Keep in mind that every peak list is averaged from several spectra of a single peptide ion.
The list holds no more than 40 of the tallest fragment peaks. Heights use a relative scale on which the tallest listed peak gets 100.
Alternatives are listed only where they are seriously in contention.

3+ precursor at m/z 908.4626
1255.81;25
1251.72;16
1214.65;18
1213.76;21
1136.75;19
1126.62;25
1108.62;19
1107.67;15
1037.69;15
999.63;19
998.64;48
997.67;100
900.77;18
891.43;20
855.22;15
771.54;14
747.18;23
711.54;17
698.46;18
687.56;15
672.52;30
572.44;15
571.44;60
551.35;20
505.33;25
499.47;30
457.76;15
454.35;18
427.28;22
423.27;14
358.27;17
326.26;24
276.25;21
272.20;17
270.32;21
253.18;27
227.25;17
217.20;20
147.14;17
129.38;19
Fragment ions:
ion	m/z
y1	147.14
b2-NH3	253.18
b2	270.32
b5 2+	276.25
b4	454.35
y9 2+	499.47
b5	551.35
y5	571.44
y5 iso1	572.44
y6	672.52
b15-H2O 2+	711.54
b16-H2O 2+	747.18
y7	771.54
b18-H2O 2+	855.22
y9	997.67
y9 iso1	998.64
b11	1037.69
y10-H2O or a12	1108.62
y10	1126.62
b12	1136.75
y11	1213.76
y11 iso1	1214.65
b13	1251.72
Candidate: IRPSPPAGSSSVDTSASEPEVTPIDVK - 0.99
Mods: none | Molecular formula: C116H191N31O44 | Monoisotopic mass: 2722.3661 Da | Explained intensity: 66% | Order not shown by the fragments: I1-R2, P3-S4, P6-S11, T14-A16, P19-E20, P23-V26

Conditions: Species of origin: Zea mays. Peptide fragmentation: HCD. Fragment masses are of low resolution, good to about 0.5 m/z.